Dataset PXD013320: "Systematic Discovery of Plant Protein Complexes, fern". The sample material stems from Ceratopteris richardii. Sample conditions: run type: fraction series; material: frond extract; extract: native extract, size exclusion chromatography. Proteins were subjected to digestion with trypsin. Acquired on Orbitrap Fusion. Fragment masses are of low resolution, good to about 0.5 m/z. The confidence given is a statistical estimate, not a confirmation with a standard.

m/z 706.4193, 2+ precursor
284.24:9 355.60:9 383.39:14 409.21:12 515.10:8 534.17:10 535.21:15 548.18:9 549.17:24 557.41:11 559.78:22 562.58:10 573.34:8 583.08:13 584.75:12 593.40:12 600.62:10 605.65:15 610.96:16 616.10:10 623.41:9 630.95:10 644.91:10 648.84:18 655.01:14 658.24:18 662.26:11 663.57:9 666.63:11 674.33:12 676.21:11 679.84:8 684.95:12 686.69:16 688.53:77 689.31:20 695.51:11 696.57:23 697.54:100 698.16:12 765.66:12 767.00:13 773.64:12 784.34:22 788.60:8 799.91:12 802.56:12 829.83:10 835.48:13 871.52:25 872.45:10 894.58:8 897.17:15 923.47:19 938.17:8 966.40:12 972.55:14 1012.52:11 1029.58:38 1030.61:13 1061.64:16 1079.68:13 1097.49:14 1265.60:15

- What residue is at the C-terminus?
  The residue is lysine (K).

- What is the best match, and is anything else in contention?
  LLGVGTSPLQIWK
P(correct): 0.99
Could also be: nothing close

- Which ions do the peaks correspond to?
  284.24 [b3]; 383.39 [b4]; 593.40 [y11++]; 697.54 [parent-H2O++]; 784.34 [y6]; 871.52 [y7]; 872.45 [y7 isotope]; 972.55 [y8]; 1012.52 [y9-NH3]; 1029.58 [y9]; 1030.61 [y9 isotope]; 1061.64 [b11-H2O]; 1079.68 [b11]

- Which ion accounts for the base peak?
  Ion: parent-H2O++. m/z: 697.54. Corresponds to the whole peptide after loss of water.

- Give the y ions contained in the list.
  y6, y7, y8, y9 and y11.